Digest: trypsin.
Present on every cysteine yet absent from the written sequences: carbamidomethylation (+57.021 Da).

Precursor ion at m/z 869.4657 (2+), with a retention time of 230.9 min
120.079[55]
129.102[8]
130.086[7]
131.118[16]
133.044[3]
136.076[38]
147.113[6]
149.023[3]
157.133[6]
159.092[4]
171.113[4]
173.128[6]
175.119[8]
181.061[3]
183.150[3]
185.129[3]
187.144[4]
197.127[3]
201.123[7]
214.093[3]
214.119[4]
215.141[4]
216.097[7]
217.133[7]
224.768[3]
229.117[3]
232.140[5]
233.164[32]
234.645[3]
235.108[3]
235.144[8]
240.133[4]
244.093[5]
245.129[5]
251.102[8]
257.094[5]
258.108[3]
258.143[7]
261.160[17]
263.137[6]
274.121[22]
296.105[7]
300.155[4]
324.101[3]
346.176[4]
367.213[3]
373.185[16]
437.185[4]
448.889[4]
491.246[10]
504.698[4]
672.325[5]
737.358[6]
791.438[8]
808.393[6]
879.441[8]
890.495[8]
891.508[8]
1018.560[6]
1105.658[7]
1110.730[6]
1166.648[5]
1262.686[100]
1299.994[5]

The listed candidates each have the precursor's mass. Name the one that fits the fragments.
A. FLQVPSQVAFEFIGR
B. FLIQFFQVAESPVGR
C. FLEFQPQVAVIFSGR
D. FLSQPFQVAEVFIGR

FLSQPFQVAEVFIGR (D). The b and y ion matches total 3 for A, 3 for B, 3 for C and 6 for D.

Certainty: 0.99
Assigned peaks: 1262.686 y11 | 120.079 Imm-F | 233.164 a2 | 261.160 b2 | 373.185 int. QPF | 791.438 y7 | 175.119 y1 | 217.133 int. PF-CO | 201.123 int. LS | 216.097 int. SQ | 173.128 int. LS-CO | 1018.560 y9 | 245.129 int. PF | 232.140 y2 | 171.113 int. VA | 300.155 int. VAE | 229.117 int. EV